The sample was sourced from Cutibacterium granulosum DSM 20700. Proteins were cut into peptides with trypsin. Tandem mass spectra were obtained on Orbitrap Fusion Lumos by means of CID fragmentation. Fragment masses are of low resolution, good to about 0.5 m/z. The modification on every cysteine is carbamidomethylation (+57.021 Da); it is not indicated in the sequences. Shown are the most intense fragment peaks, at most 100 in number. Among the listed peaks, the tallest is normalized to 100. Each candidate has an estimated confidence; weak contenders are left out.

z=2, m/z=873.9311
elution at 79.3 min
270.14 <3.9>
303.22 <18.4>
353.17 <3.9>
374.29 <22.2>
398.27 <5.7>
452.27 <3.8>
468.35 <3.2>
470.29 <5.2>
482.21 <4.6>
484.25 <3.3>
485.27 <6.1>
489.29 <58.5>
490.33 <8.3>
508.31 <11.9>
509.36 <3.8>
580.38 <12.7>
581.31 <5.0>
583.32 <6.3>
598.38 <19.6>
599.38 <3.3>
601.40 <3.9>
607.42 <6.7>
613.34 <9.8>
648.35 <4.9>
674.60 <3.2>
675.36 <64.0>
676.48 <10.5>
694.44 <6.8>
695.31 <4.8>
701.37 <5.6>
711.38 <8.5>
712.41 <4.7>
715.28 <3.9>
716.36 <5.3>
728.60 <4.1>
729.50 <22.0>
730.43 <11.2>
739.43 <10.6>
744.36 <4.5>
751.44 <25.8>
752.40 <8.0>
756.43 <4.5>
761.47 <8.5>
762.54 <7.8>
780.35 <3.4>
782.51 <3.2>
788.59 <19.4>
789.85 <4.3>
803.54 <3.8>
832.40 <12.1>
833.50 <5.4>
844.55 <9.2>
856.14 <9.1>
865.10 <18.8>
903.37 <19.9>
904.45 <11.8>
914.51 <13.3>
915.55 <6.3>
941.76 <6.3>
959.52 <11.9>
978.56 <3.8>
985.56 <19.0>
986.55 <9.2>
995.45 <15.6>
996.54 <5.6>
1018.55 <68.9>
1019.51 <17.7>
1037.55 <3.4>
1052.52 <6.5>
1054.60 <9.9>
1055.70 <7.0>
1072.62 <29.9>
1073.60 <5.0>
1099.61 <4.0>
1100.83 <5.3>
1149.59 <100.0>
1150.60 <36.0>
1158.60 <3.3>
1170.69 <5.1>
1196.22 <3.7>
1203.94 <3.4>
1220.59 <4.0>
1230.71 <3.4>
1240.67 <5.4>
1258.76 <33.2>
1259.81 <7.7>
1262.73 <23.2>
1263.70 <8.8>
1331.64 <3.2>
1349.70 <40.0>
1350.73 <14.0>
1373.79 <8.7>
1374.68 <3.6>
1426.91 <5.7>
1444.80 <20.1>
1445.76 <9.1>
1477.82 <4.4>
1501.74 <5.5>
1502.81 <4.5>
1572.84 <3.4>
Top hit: GLVQSLMDDLWDAGAR
Est. probability: 99%
Modified residues: none | Elemental formula: C75H119N21O25S | Monoisotopic mass: 1745.8407 Da | Mass error: +4.0 ppm | Bond coverage: 13 of 15 | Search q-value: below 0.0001 | From protein: ATP phosphoribosyltransferase (hisG, U1EUQ0) | Position in protein: 270-285 | Protein's organism: Cutibacterium granulosum | Observed mass: 1745.848 Da
Interpreted peaks: 270.14 -> b3, 303.22 -> y3, 374.29 -> y4, 398.27 -> b4, 452.27 -> y8^2, 468.35 -> b5-NH3, 485.27 -> b5, 489.29 -> y5, 490.33 -> y5 iso1, 580.38 -> b6-H2O, 598.38 -> b6, 599.38 -> b6 iso1, 675.36 -> y6, 676.48 -> y6 iso1, 711.38 -> b7-H2O, 729.50 -> b7, 730.43 -> b7 iso1, 739.43 -> y13^2, 788.59 -> y7, 844.55 -> b8, 865.10 -> parent-H2O^2, 903.37 -> y8, 904.45 -> y8 iso1, 959.52 -> b9, 1018.55 -> y9, 1019.51 -> y9 iso1, 1054.60 -> b10-H2O, 1072.62 -> b10, 1073.60 -> b10 iso1, 1149.59 -> y10, 1150.60 -> y10 iso1, 1230.71 -> a11, 1240.67 -> b11-H2O, 1258.76 -> b11, 1259.81 -> b11 iso1, 1262.73 -> y11, 1263.70 -> y11 iso1, 1331.64 -> y12-H2O, 1349.70 -> y12, 1350.73 -> y12 iso1, 1373.79 -> b12, 1374.68 -> b12 iso1, 1444.80 -> b13, 1445.76 -> b13 iso1, 1477.82 -> y13, 1501.74 -> b14, 1502.81 -> b14 iso1, 1572.84 -> b15